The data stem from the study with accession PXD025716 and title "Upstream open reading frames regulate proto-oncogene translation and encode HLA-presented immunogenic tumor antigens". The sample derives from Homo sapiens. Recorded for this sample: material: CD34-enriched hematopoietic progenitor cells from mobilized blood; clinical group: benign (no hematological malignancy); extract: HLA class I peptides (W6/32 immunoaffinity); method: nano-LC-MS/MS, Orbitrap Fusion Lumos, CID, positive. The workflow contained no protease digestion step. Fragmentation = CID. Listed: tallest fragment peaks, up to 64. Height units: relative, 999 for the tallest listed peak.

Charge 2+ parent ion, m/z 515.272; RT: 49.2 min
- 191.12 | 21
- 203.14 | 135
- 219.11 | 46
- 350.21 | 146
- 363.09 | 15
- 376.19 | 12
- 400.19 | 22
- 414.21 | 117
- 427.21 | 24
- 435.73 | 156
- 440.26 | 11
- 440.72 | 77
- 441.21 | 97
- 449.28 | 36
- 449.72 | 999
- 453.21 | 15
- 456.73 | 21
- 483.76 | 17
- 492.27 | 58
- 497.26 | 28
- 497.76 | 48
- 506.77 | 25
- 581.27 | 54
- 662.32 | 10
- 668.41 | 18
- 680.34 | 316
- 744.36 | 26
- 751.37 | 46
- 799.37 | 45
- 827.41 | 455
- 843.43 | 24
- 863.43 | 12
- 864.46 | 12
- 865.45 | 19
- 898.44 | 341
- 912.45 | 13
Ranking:
1) VHSEQVFAL: very high, 99%
Modifications: none; Elemental formula: C47H72N12O14; Matched intensity: 82%; Bond coverage: 5 of 8; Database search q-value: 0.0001; Neutral mass: 1028.529 Da; Stretches of unproven order: V1-E4
Annotated peaks:
* 203.14 = y2+
* 350.21 = y3+
* 449.28 = y4+
* 453.21 = b4+
* 581.27 = b5+
* 680.34 = b6+
* 827.41 = b7+
* 414.21 = b7++
* 898.44 = b8+
* 449.72 = b8++
* 912.45 = y8-H2O+
* 456.73 = y8-H2O++
* 662.32 = b6-H2O+
* 440.72 = b8-H2O++
* 441.21 = b8-NH3++
* 191.12 = internal FA-CO
* 219.11 = internal FA